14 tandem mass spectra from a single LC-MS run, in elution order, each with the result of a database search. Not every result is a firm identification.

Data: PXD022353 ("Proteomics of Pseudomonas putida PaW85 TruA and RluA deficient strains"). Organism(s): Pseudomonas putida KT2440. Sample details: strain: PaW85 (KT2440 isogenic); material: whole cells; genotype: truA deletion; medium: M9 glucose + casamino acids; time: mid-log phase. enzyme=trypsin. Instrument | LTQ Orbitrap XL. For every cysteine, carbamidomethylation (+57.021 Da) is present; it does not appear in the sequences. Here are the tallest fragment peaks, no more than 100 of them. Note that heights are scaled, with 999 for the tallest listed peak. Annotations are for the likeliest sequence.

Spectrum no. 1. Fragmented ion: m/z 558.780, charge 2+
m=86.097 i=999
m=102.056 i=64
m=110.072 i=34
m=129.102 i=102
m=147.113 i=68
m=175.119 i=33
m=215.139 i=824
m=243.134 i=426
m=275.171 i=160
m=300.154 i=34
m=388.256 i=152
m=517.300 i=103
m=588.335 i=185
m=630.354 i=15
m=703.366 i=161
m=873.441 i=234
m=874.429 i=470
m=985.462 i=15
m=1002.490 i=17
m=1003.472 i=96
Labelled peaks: [(147.11, "y1 +K"), (275.17, "y3 +GA"), (388.26, "y4 +L"), (517.30, "y5 +E"), (588.34, "y6 +A"), (703.37, "y7 +N[Deamidated]"), (874.43, "y9 +GN"), (1003.47, "y10 +E"), (243.13, "b2 +LE"), (300.15, "b3 +G"), (129.10, "y1-18"), (985.46, "y10-18"), (215.14, "a2"), (86.10, "immonium L/I"), (102.06, "immonium E")]
Ranked matches:
- LEGNN[Deamidated]AELGAK (confidence 0.98)

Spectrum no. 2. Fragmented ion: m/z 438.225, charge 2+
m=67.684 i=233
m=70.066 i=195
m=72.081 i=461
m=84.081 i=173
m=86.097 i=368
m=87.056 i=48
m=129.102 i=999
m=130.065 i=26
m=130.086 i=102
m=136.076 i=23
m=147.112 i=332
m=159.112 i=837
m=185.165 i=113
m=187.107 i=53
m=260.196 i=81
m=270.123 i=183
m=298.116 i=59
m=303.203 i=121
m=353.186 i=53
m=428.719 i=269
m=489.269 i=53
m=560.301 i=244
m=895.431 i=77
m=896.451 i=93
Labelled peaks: [(147.11, "y1 +K"), (303.20, "y3 +GV"), (489.27, "y5 +AD"), (560.30, "y6 +A"), (129.10, "y1-18"), (130.09, "y1-17"), (298.12, "b2-17"), (428.72, "p-18(2+)"), (72.08, "immonium V"), (84.08, "immonium K-17")]
Ranked matches:
- QWAADGVK picked at isotope +1 (confidence 0.99)

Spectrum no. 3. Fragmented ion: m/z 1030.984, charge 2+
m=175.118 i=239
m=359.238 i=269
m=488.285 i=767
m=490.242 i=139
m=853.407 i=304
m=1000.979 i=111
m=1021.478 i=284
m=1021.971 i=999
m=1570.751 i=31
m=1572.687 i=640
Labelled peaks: [(175.12, "y1 +R"), (359.24, "y3 +AL"), (488.29, "y4 +E"), (853.41, "y7 +YSD"), (490.24, "b4"), (1572.69, "b13"), (1021.48, "p-18(2+)"), (1021.97, "p-17(2+)")]
Ranked matches:
- GRFESHHNIEYSDEALR picked at isotope +1 (confidence 0.90)

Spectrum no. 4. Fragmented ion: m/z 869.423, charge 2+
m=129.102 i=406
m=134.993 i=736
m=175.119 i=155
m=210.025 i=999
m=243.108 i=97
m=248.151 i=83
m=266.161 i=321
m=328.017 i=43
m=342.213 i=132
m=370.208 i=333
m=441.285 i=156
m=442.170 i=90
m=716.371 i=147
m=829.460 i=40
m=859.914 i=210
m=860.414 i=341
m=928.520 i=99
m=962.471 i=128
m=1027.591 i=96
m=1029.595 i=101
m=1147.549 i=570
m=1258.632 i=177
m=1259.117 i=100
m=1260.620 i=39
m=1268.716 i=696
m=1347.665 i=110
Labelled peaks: [(175.12, "y1 +R"), (962.47, "y7"), (1147.55, "y9 +GQ"), (1347.67, "y11 +SI"), (243.11, "b2 +QN"), (859.91, "p-18(2+)"), (860.41, "p-17(2+)"), (370.21, "internal-IGQA")]
Ranked matches:
- QNFSIGQAYYFKDR picked at isotope +1 (confidence 0.90)

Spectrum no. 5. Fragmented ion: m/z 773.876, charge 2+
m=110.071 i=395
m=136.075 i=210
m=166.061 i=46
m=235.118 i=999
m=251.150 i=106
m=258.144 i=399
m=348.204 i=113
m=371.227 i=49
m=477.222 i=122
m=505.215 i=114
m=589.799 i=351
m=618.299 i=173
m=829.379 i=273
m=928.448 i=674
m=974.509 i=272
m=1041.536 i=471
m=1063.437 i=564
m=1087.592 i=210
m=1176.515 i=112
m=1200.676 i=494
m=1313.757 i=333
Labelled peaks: [(829.38, "y6"), (928.45, "y7 +V"), (1041.54, "y8 +L"), (589.80, "y9(2+) +H"), (505.22, "b4"), (618.30, "b5 +L"), (477.22, "a4"), (251.15, "internal-HL"), (110.07, "immonium H"), (136.08, "immonium Y")]
Ranked matches:
- FGYHLVQTFYRD picked at isotope +1 (confidence 0.90)

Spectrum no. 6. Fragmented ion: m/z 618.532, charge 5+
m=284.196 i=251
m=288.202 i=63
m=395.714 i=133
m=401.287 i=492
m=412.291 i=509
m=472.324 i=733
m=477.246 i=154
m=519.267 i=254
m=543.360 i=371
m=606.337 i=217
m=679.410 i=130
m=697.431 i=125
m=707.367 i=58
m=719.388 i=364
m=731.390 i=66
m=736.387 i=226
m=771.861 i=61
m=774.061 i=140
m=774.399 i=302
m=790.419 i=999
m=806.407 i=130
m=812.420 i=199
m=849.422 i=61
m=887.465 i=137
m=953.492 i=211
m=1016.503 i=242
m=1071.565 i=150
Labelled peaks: [(288.20, "y2 +IR"), (401.29, "y3 +L"), (472.32, "y4 +A"), (543.36, "y5 +A"), (1071.57, "y10"), (953.49, "y17(2+)"), (774.06, "y22(3+)"), (412.29, "b4"), (697.43, "b7 +PST"), (806.41, "b24(3+)"), (679.41, "b7-18"), (284.20, "internal-LGL"), (774.40, "y22(3+) 13C")]
Ranked matches:
- KLGLPSTANSGGVHNLFVSHGVEDQAALIR picked at isotope +1 (confidence 0.65)
- KLGLPSTANAGGVHNLYVSHGVEDQAALIR picked at isotope +1 (confidence 0.15)
- KLGLPSTAN[Deamidated]SGGVHNLFVSHGVEDQAALIR (confidence 0.05)

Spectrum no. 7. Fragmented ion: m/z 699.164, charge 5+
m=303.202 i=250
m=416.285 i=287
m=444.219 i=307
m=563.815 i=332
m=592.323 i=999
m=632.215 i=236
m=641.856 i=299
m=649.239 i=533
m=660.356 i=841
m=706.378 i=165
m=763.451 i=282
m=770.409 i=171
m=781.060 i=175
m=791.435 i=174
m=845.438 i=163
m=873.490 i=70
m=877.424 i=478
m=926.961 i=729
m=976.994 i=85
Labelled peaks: [(444.22, "y4"), (563.82, "y11(2+)"), (592.32, "y12(2+) +G"), (641.86, "y13(2+) +V"), (706.38, "y14(2+) +E"), (770.41, "y15(2+) +Q"), (877.42, "b18(2+)"), (926.96, "b19(2+) +V")]
Ranked matches:
- NGDFGDKTGVVLGHEGIGVVQEVGPGVTSLKPGDR picked at isotope +1 (confidence 0.90)

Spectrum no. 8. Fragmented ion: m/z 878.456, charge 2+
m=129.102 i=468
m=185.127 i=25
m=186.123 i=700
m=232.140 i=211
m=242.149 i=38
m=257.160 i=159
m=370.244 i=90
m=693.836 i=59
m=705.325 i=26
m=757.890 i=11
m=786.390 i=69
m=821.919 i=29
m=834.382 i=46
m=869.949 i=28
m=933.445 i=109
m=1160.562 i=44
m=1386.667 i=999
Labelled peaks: [(232.14, "y2 +GR"), (705.33, "y6"), (834.38, "y7 +E"), (933.45, "y8 +V"), (1160.56, "y10 +NI"), (1386.67, "y12 +PE"), (693.84, "y12(2+)"), (757.89, "y13(2+) +K"), (786.39, "y14(2+) +G"), (821.92, "y15(2+) +A"), (185.13, "b2 +IA"), (242.15, "b3 +G"), (370.24, "b4 +K"), (869.95, "p-17(2+)"), (186.12, "internal-GK"), (257.16, "internal-AGK")]
Ranked matches:
- IAGKPENIVENMIN[Deamidated]GR (confidence 0.95)

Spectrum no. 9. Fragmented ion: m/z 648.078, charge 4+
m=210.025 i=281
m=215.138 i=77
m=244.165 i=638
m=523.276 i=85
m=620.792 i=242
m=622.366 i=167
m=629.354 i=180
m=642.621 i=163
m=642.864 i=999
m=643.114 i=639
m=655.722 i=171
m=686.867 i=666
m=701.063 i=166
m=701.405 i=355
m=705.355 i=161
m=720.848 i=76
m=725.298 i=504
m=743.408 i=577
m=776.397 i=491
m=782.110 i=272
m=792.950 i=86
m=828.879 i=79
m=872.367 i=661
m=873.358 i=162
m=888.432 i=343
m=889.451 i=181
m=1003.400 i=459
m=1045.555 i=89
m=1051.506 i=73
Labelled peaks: [(244.17, "y2 +PK"), (622.37, "y5 +HIQ"), (1045.56, "y9"), (523.28, "y9(2+)"), (629.35, "y11(2+) +LV"), (686.87, "y12(2+) +D"), (743.41, "y13(2+) +L"), (792.95, "y14(2+) +V"), (725.30, "b7"), (872.37, "b8 +F"), (1003.40, "b9 +M")]
Ranked matches:
- MHGLGNDFMVLDLVSQHAHIQPK picked at isotope +2 (confidence 0.90)

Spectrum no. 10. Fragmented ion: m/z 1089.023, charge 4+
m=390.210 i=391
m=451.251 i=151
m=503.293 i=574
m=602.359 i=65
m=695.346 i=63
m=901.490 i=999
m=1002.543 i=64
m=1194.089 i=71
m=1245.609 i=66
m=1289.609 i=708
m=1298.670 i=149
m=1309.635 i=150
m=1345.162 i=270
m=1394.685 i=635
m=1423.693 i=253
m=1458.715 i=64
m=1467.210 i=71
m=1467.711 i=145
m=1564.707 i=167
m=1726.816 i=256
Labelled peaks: [(390.21, "y3 +SQR"), (503.29, "y4 +L"), (602.36, "y5 +V"), (901.49, "y8 +PMA"), (451.25, "y8(2+)"), (1002.54, "y9 +T"), (1289.61, "y12 +GDD"), (1564.71, "y15 +GSM"), (1309.64, "b22(2+)"), (1345.16, "b23(2+) +A"), (1394.69, "b24(2+) +V"), (1726.82, "y32-17(2+)")]
Ranked matches:
- MFQVTFEERDQVLRPLGEQGQEAVGSMGDDTPMAVLSQR picked at isotope +1 (confidence 0.60)

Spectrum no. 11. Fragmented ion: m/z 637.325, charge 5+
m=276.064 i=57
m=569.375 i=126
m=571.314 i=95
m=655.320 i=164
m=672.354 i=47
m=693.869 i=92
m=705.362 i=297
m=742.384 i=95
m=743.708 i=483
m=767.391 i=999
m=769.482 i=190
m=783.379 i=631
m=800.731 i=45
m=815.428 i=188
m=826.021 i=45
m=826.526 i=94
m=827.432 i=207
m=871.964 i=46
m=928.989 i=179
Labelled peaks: [(693.87, "y12(2+)"), (815.43, "y14(2+) +KD"), (871.96, "y15(2+) +L"), (928.99, "y16(2+) +N"), (705.36, "y18(3+) +AW"), (743.71, "y19(3+) +D"), (767.39, "y20(3+) +A"), (655.32, "b6"), (783.38, "b7 +Q"), (742.38, "y13-18(2+)")]
Ranked matches:
- ALHAFDQVADAWNLKDGNWRDLLGWAAK picked at isotope +1 (confidence 0.75)
- ALHAFDQVADAWDLKDGNWRDLLGWAAK (confidence 0.15)
Different peptides fit this precursor.

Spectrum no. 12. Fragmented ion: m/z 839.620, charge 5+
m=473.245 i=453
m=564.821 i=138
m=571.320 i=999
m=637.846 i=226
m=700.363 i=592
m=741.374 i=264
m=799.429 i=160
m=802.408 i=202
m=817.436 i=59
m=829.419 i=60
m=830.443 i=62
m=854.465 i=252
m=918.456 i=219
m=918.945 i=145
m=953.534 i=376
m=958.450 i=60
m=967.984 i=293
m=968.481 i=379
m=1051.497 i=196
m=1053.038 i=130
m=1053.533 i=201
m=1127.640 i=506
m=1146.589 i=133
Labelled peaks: [(571.32, "y5"), (700.36, "y6 +E"), (799.43, "y7 +V"), (802.41, "y15(2+)"), (741.37, "b7"), (854.47, "b8 +L"), (953.53, "b9 +V"), (1053.53, "y10-17")]
Ranked matches:
- LVDVAQDLVVTEIDCGTDQGLVM[Oxidation]TPHIEGGDVVEPLGER picked at isotope +2 (confidence 0.60)

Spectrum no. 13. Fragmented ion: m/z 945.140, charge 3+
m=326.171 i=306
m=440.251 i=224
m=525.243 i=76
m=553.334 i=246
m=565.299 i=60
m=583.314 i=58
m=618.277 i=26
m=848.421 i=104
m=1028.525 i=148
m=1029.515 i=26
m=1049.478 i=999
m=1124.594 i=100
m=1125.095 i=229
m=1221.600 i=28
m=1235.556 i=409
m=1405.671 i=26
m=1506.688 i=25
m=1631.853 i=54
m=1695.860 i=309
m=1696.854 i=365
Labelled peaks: [(1049.48, "y8"), (525.24, "y8(2+)"), (1235.56, "y9 +W"), (618.28, "y9(2+)"), (1405.67, "y11 +GI"), (1028.53, "b10")]
Ranked matches:
- VSLSEGDLNLPTVTGIWPNANWYER picked at isotope +2 (confidence 0.60)

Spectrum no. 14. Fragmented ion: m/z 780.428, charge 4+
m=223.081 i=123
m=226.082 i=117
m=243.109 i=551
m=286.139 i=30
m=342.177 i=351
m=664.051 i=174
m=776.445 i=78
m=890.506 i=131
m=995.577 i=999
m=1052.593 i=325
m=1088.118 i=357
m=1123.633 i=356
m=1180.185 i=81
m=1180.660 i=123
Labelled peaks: [(776.45, "y13(2+)"), (890.51, "y15(2+) +EV"), (995.58, "y17(2+) +PI"), (664.05, "y17(3+)"), (1052.59, "y18(2+) +N"), (1088.12, "y19(2+) +A"), (1123.63, "y20(2+) +A"), (1180.19, "y21(2+) +L"), (243.11, "b2 +NQ"), (342.18, "b3 +V"), (226.08, "b2-17"), (286.14, "internal-DGL")]
Ranked matches:
- NQVMDGLLAANPIEVPKALLENEVNRLR picked at isotope +2 (confidence 0.90)